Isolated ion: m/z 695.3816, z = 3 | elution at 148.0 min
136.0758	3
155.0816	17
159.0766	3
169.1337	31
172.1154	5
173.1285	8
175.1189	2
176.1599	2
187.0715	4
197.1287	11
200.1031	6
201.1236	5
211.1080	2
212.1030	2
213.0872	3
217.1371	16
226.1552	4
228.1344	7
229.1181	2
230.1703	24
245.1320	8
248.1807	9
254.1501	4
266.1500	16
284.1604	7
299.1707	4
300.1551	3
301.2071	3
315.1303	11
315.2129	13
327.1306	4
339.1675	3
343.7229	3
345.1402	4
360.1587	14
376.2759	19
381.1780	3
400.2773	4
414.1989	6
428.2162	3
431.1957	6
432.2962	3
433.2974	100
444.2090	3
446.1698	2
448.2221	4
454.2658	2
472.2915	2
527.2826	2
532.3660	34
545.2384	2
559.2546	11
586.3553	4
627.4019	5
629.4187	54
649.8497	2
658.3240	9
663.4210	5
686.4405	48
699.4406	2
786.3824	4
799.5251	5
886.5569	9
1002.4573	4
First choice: MLDAQVQTDPVSIGPVGK[TMT6plex]
Confidence in the match: confident
Other candidates: -
Modifications: a TMT 6/10/11-plex tag on K18
Chemical formula: C88[13C]4H155N22[15N]O29S
Monoisotopic mass: 2083.1186 Da
Intensity explained: 88%
Cleavages seen: 14 of 17
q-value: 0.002
Source protein: Breast carcinoma-amplified sequence 1 (BCAS1, O75363)
Location: 565-582
Neutral mass: 2083.123 Da
Residues whose order the peaks leave open: M1-L2, T8-D9, P10-V11
Peak labels: 433.2974 y2, 629.4187 y4, 686.4405 y5, 532.3660 y3, 169.1337 int. PV-CO, 230.1703 tag ion, 376.2759 y1, 155.0816 int. GP, 217.1371 a2, 266.1500 int. PVS-H2O, 360.1587 b3, 315.2129 y4^2, 315.1303 int. DAQ, 559.2546 b5, 197.1287 int. PV, 886.5569 y7, 658.3240 b6, 173.1285 int. SI-CO, 245.1320 b2, 284.1604 int. PVS, 228.1344 int. QV, 200.1031 int. AQ, 414.1989 int. DAQV, 431.1957 b4, 201.1236 int. SI, 799.5251 y6, 254.1501 int. GPV, 1002.4573 b9, 187.0715 int. DA, 345.1402 int. QTD, 786.3824 b7, 299.1707 int. AQV, 327.1306 int. QTD-H2O, 300.1551 int. LDA, 428.2162 int. LDAQ, 343.7229 y5^2, 213.0872 int. DP, 444.2090 int. VQTD, 159.0766 int. DA-CO, 229.1181 int. LD, 454.2658 int. PVSIG

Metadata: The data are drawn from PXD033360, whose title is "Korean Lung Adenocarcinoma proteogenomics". The sample under study is from Homo sapiens. Protein cleavage by trypsin. MS/MS on Q Exactive, fragmentation by HCD.